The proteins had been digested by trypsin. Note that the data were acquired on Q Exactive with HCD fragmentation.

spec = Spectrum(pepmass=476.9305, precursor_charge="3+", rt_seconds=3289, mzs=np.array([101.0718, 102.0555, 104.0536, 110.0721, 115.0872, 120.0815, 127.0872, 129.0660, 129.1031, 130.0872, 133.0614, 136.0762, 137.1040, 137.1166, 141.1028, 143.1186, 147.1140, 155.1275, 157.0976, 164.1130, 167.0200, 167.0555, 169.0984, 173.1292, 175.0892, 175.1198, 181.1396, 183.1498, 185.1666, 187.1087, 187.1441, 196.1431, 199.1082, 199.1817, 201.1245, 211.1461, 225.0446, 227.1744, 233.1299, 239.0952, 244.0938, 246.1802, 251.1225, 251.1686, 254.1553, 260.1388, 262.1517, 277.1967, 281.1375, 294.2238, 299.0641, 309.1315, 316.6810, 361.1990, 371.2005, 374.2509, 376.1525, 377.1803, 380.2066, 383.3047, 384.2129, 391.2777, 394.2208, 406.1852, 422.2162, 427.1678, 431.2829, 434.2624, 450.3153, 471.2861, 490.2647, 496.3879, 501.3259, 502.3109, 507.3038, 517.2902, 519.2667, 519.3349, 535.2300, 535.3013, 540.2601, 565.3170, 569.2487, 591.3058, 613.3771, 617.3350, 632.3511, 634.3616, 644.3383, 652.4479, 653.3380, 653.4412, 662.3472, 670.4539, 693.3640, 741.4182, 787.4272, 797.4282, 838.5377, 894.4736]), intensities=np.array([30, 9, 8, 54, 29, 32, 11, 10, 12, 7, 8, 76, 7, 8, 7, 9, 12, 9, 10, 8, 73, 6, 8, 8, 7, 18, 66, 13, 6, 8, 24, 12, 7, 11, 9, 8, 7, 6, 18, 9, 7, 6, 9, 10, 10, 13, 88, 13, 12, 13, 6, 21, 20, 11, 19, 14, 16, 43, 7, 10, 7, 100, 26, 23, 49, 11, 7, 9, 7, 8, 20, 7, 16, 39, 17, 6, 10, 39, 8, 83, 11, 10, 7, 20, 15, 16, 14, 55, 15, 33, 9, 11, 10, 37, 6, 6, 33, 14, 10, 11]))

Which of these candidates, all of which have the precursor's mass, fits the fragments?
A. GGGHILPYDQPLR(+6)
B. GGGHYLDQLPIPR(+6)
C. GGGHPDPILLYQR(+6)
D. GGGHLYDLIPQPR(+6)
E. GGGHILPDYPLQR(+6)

GGGHILPYDQPLR(+6), labeled A.

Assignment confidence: secure, 99%
Labelled peaks: y1 at 181.14, y2 at 294.22, y3 at 391.28, y3++ at 196.14, y4 at 519.33, y5 at 634.36, y6 at 797.43, y7 at 894.47, b4 at 309.13, b5 at 422.22, b6 at 535.30, b7 at 632.35, b7++ at 316.68, y1-NH3 at 164.11, y2-NH3 at 277.20, y3-NH3 at 374.25, y4-H2O at 501.33, y4-NH3 at 502.31, y5-NH3 at 617.34, b6-H2O at 517.29, a4 at 281.14, a5 at 394.22, a6 at 507.30, int PYD at 376.15, imm. Q at 101.07, imm. H at 110.07, imm. Y at 136.08